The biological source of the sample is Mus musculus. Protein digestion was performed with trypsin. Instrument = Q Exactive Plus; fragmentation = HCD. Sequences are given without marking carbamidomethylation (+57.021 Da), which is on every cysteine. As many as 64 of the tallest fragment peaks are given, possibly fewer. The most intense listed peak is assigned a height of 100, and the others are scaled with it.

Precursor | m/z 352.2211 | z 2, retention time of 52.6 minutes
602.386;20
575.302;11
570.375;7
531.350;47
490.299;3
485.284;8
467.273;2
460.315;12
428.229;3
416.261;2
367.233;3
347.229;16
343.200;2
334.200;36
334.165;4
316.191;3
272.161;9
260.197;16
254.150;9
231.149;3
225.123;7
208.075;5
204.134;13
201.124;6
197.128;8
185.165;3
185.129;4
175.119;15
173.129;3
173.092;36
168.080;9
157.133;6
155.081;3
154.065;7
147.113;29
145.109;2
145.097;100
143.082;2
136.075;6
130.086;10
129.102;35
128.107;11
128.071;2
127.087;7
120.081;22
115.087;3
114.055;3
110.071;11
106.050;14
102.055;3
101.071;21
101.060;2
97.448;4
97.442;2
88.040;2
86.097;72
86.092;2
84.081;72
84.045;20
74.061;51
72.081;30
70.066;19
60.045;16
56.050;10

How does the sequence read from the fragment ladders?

For precursor m/z 352.2211 and charge 2+: neutral mass 702.428 Da.

y ions: C-terminus first, starting mass water plus a proton (19.018):
y1 147.113: +128.095 = K
y2 260.197: +113.084 = L/I
y3 347.229: +87.032 = S
y4 460.315: +113.086 = L/I
y5 531.350: +71.035 = A
y6 602.386: +71.036 = A
Last y -> MH+ (whole peptide): 101.05 = T

TAALSLK, calculated mass 702.428 Da, is the peptide that was matched. Note that the steps do not separate L from I.

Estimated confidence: very high
Peak labels: 147.113 is y1, 260.197 is y2, 347.229 is y3, 460.315 is y4, 531.350 is y5, 602.386 is y6, 173.092 is b2, 129.102 is y1-H2O, 130.086 is y1-NH3, 155.081 is b2-H2O, 74.061 is a1, 145.097 is a2, 115.087 is int AA-CO, 143.082 is int AA, 157.133 is int AL-CO, 173.129 is int LS-CO, 185.129 is int AL, 201.124 is int LS, 254.150 is int ALS-H2O, 272.161 is int ALS, 343.200 is int AALS, 60.045 is immonium S, 84.081 is immonium K-NH3, 86.097 is immonium L/I